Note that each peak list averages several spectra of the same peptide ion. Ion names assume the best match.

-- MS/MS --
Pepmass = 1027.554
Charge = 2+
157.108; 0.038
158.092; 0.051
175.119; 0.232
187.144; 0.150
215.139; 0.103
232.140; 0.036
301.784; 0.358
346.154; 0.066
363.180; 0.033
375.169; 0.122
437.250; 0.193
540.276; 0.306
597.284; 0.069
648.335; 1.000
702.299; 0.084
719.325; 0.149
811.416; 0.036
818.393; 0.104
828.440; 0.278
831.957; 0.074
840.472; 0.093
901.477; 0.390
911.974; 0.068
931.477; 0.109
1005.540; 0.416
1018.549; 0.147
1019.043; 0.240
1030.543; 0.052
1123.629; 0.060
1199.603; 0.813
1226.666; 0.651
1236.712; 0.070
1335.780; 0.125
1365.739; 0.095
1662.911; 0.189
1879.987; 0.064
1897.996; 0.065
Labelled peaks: y1 (175.119), y2 (232.140), y3 (363.180), y8 (719.325), y9 (818.393), y10 (931.477), y11 (1030.543), y13 (1226.666), y17^2+ (840.472), b2 (215.139), b3 (375.169), b7 (828.440), b10 (1123.629), b11 (1236.712), b12 (1335.780), b19 (1879.987), y1-H2O (157.108), y1-NH3 (158.092), y3-NH3 (346.154), y8-NH3 (702.299), y14-NH3 (1365.739), y17-NH3 (1662.911), y17-NH3^2+ (831.957), b7-NH3 (811.416), a2 (187.144), precursor-H2O^2+ (1018.549), precursor-NH3^2+ (1019.043)
Top candidate: TLC[+57.0215]PSLRPVVIVGGGGQMGR
Posterior probability: 99%
Mods: carbamidomethylation on C3; Molecular formula: C87H152N28O25S2; Theoretical neutral mass: 2053.0925 Da; Bond coverage: 10 of 19; Source protein: T-protein (tyrA, P07023); Residues whose order the peaks leave open: T1-L2, P4-R7, P8-V9, G13-Q17

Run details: Taxon: Escherichia coli. Note that fragmentation was by HCD.